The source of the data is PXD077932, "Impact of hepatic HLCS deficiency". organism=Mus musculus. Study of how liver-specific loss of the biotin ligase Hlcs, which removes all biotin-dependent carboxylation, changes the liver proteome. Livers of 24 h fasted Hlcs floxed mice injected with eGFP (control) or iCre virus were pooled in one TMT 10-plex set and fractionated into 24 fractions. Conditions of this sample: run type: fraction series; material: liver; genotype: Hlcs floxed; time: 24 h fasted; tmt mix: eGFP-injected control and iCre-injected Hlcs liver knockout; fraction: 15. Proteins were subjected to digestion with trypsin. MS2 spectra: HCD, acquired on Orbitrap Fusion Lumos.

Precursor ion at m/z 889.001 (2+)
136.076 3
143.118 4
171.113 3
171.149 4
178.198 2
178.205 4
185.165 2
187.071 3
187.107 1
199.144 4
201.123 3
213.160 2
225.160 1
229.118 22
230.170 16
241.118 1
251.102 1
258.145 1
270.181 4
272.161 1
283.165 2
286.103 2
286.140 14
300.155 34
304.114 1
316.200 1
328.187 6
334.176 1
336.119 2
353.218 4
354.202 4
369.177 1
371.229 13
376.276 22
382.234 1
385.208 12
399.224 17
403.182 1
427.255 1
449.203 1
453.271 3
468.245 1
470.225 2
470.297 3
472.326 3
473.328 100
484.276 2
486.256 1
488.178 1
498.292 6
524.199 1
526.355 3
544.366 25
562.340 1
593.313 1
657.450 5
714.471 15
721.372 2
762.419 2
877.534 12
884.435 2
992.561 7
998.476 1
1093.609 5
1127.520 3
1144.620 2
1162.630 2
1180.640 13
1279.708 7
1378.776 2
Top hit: LDAVVVSTDYGLAPK[TMT6plex]
How sure: very high
Molecular formula: C78[13C]4H134N17[15N]O25 | Intensity explained: 86% | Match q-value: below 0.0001 | From protein: Arylacetamide deacetylase (Aadac, Q99PG0) | Precursor neutral mass: 1775.987 Da
Ions assigned: 136.076 [immonium Y], 143.118 [internal AV-CO], 171.113 [internal AV], 171.149 [internal VV-CO], 187.071 [internal DA], 187.107 [internal VS], 199.144 [internal VV], 201.123 [a2], 229.118 [b2], 230.170 [intact tag], 270.181 [internal AVV], 272.161 [a3], 286.103 [internal STD-H2O], 286.140 [internal DAV], 300.155 [b3], 304.114 [internal STD], 334.176 [internal YGL], 336.119 [internal DYG], 371.229 [a4], 376.276 [y1], 385.208 [internal DAVV], 399.224 [b4], 403.182 [internal VSTD], 449.203 [internal DYGL], 470.297 [a5], 473.328 [y2], 498.292 [b5], 526.355 [y3-H2O], 544.366 [y3], 657.450 [y4], 714.471 [y5], 877.534 [y6], 992.561 [y7], 1093.609 [y8], 1162.630 [y9-H2O], 1180.640 [y9], 1279.708 [y10], 1378.776 [y11]